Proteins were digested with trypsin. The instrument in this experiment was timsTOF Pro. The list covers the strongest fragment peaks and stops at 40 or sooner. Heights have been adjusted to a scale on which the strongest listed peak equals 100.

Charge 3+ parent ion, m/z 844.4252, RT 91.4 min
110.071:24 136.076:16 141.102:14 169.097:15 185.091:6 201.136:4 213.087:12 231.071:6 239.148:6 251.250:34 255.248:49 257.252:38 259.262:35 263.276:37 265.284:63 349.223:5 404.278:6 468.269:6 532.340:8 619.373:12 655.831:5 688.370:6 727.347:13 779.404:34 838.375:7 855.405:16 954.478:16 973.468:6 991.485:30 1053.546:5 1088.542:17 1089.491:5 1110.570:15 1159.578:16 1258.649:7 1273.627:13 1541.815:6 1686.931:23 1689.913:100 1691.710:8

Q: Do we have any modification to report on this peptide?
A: Yes, it is modified: a TMTpro tag on the N-terminus and carbamidomethylation on C4.

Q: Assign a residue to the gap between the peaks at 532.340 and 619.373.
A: For a gap of 87.033, the match is serine (S), with residue mass 87.032.

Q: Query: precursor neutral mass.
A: Computed: 2530.254 Da. Method: (m/z − 1.00728) × 3.

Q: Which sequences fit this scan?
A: [TMTpro]-VQSC[Carbamidomethyl]PDPAVYGVVQSGDHVGR
How sure: 99%

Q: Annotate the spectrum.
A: 110.071 (imm(H)), 136.076 (imm(Y)), 404.278 (b1), 468.269 (y4), 532.340 (b2), 619.373 (b3), 727.347 (y7), 779.404 (b4), 838.375 (y8-NH3), 855.405 (y8), 954.478 (y9), 973.468 (b6-H2O), 991.485 (b6), 1053.546 (y10), 1088.542 (b7), 1110.570 (y11), 1159.578 (b8), 1258.649 (b9), 1273.627 (y12)

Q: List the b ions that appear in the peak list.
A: b1, b2, b3, b4, b6, b7, b8 and b9.

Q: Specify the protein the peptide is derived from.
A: (E3-independent) E2 ubiquitin-conjugating enzyme (Ube2o, A0A8C2LDX5), residues 601 to 621 (not unique: other genes encoding it, 1).